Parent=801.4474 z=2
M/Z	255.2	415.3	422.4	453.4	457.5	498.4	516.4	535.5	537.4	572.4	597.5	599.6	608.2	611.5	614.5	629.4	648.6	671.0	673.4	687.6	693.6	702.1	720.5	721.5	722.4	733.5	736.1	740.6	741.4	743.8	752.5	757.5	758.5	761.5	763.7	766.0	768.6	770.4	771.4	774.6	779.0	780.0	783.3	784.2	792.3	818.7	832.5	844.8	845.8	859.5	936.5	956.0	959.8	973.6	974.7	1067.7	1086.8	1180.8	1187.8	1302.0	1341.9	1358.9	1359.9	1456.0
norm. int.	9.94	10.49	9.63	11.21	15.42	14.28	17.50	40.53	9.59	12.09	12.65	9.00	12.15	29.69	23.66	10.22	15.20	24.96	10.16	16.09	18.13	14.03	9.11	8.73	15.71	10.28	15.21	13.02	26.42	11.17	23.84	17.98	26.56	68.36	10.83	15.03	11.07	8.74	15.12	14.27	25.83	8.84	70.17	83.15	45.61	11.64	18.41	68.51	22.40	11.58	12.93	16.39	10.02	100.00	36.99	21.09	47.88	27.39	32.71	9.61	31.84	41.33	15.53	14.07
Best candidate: [Carbamidomethyl]-SVGNTIEPVILFQK
Match confidence: 55%
Next best: none of these - 45%
Measured neutral mass: 1600.880 Da
Explained peaks: 415.3: b4+ | 422.4: y3+ | 498.4: b5-H2O+ | 516.4: b5+ | 535.5: y4+ | 611.5: b6-H2O+ | 629.4: b6+ | 648.6: y5+ | 740.6: b7-H2O+ | 741.4: b7-NH3+ | 758.5: b7+ | 792.3: precursor-H2O++ | 844.8: y7+ | 845.8: y7+ iso1 | 973.6: y8+ | 974.7: y8+ iso1 | 1067.7: b10+ | 1086.8: y9+ | 1180.8: b11+ | 1187.8: y10+ | 1302.0: y11+ | 1341.9: y12-NH3+ | 1358.9: y12+ | 1359.9: y12+ iso1 | 1456.0: b13+

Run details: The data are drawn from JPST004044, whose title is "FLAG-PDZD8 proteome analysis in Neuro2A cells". The sample analysed here came from Mus musculus. Recorded for this sample: strain: Neuro2A; material: cells; extract: FLAG immunoprecipitate. The enzyme used for digestion was trypsin. Instrument | LTQ Orbitrap. Low-resolution MS/MS; allow 0.5 m/z on fragment masses.